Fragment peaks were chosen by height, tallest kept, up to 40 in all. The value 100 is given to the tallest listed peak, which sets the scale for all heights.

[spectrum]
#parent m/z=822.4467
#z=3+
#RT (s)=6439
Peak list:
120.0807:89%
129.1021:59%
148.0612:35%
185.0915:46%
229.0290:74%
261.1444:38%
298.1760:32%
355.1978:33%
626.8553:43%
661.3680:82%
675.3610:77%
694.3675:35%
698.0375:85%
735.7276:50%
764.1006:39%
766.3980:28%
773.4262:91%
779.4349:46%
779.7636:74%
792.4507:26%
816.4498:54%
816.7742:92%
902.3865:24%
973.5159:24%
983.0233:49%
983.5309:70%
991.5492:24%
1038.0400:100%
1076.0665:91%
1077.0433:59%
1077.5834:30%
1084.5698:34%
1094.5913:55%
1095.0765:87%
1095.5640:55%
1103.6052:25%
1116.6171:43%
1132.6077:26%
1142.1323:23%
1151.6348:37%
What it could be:
* [Acetyl]-AALGEPVRLERDIC[Carbamidomethyl]RAIELLE	0.90
Modified residues: acetylation on the N-terminus and carbamidomethylation on C14; Molecular formula: C106H181N31O34S; Matched intensity: 46%; Bond coverage: 8 of 20; Source protein: Protein lin-7 homolog C (LIN7C, Q9NUP9); Protein positions: 2-22; Neutral mass: 2464.318 Da; Residues the ladder does not order: A1-A2, P6-E10, R11-D12, I13-L19
Fragment assignments: y1 148.0612; b2 185.0915; y2 261.1444; b3 298.1760; b4 355.1978; b12^2+ 675.3610; y11^2+ 694.3675; p-18^3+ 816.4498; p-17^3+ 816.7742; b17-17^2+ 973.5159; y16-17^2+ 983.0233; y16-17^2+ M+1 983.5309; y16^2+ 991.5492; b18-17^2+ 1038.0400; y18-17^2+ 1076.0665; y18^2+ 1084.5698; b19-17^2+ 1094.5913; y9 1116.6171; y19-17^2+ 1132.6077

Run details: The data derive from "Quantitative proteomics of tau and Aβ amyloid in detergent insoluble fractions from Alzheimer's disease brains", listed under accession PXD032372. The sample analysed here came from Homo sapiens. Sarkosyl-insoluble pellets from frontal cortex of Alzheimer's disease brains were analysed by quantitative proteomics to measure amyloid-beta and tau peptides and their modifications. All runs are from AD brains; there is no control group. Recorded for this sample: material: frontal cortex; clinical group: Alzheimer's disease. Protease for the digest: Lys-N. Fragmentation was carried out by HCD, with Orbitrap Eclipse as the instrument.